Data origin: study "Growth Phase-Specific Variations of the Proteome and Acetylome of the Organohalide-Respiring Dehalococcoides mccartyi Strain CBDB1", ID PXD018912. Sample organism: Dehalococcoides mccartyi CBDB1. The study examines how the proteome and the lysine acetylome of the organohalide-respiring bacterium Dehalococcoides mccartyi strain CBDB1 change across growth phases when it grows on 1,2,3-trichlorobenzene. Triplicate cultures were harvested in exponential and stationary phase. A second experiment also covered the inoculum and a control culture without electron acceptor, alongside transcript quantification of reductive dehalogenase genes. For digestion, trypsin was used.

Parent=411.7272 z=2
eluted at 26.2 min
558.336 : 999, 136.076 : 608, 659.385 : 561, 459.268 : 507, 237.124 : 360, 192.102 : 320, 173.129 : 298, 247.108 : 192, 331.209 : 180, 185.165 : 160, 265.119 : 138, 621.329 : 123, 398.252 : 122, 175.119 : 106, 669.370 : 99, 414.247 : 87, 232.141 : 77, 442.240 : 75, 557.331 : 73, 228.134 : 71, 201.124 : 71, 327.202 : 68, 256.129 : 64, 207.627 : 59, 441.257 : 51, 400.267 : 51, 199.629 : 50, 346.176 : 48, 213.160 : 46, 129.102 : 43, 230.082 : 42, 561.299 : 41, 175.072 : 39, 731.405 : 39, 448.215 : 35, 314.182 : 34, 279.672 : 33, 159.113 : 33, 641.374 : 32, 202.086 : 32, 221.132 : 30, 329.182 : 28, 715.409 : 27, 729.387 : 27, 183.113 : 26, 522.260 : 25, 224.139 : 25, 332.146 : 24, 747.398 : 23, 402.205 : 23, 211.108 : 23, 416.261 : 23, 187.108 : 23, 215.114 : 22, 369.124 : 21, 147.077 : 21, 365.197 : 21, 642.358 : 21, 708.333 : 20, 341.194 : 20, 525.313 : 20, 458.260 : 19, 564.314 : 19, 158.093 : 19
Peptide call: YTVQVGR (prob. 0.99)
Modifications: none
Molecular formula: C36H59N11O11
Theoretical neutral mass: 821.4396 Da
Error: +0.4 ppm
Share of listed intensity explained: 70%
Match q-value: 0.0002
From protein: Adenylosuccinate lyase (purB, A0A916KMD7)
Species: Dehalococcoides mccartyi
Stretches of unproven order: none
Matched peaks:
m/z 136.076: Imm-Y
m/z 158.093: y1-NH3
m/z 173.129: internal TV-CO
m/z 175.119: y1
m/z 183.113: internal TV-H2O
m/z 201.124: internal TV
m/z 215.114: y2-NH3
m/z 228.134: internal VQ
m/z 232.141: y2
m/z 237.124: a2
m/z 247.108: b2-H2O
m/z 265.119: b2
m/z 279.672: y5++
m/z 314.182: y3-NH3
m/z 327.202: internal VQV
m/z 329.182: internal TVQ
m/z 331.209: y3
m/z 346.176: b3-H2O
m/z 441.257: y4-H2O
m/z 442.240: y4-NH3
m/z 459.268: y4
m/z 558.336: y5
m/z 641.374: y6-H2O
m/z 642.358: y6-NH3
m/z 659.385: y6